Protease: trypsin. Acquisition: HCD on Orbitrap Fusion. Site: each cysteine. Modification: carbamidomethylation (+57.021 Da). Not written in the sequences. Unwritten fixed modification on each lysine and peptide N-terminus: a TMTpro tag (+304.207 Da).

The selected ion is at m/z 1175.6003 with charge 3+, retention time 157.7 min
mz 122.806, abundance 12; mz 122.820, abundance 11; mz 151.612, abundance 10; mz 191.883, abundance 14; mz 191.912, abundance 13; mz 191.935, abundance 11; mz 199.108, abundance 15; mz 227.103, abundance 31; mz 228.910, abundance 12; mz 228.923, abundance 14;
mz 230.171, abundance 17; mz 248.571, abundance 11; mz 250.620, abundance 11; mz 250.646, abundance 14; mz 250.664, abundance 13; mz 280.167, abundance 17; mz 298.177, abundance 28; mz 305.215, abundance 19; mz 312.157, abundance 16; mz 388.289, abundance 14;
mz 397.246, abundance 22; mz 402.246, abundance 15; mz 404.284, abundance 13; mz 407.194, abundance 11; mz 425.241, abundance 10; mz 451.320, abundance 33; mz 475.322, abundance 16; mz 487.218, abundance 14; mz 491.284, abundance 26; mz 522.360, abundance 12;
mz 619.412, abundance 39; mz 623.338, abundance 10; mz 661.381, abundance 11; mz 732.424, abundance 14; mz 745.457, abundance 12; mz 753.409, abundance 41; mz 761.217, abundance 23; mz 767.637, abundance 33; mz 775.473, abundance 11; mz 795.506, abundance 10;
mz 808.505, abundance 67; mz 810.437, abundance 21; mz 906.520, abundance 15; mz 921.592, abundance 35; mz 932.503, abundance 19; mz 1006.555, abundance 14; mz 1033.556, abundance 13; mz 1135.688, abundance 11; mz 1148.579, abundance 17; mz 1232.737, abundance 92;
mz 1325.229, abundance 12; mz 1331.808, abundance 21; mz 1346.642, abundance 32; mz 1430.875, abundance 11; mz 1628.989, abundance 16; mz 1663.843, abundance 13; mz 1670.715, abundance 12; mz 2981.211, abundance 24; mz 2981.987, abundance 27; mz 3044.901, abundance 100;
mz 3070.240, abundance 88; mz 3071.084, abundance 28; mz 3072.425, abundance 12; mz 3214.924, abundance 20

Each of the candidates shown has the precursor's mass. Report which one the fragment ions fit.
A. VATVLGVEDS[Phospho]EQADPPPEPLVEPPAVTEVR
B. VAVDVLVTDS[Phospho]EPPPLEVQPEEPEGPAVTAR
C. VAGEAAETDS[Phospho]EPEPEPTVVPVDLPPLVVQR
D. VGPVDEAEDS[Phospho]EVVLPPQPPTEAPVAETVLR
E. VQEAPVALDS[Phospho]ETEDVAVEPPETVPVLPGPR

It's C: VAGEAAETDS[Phospho]EPEPEPTVVPVDLPPLVVQR. Matched b and y fragment ions: 2 for A, 2 for B, 16 for C, 1 for D and 3 for E.

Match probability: 98%
Fragment matches: {"y3 +VQR": 402.246, "y7": 808.505, "y8 +L": 921.592, "y10 +VD": 1135.688, "y11 +P": 1232.737, "y12 +V": 1331.808, "y13 +V": 1430.875, "y15 +PT": 1628.989, "b1 +V": 404.284, "b2 +A": 475.322, "b4 +GE": 661.381, "b5 +A": 732.424, "b7 +AE": 932.503, "b8 +T": 1033.556, "b9 +D": 1148.579, "b13": 1670.715, "b11-H3PO4": 1346.642, "int PTV-H2O": 280.167, "int PTV": 298.177, "int PVD": 312.157, "int PTVV": 397.246, "int PVDL": 425.241, "int PEPTVV": 623.338, "tag ion": 305.215}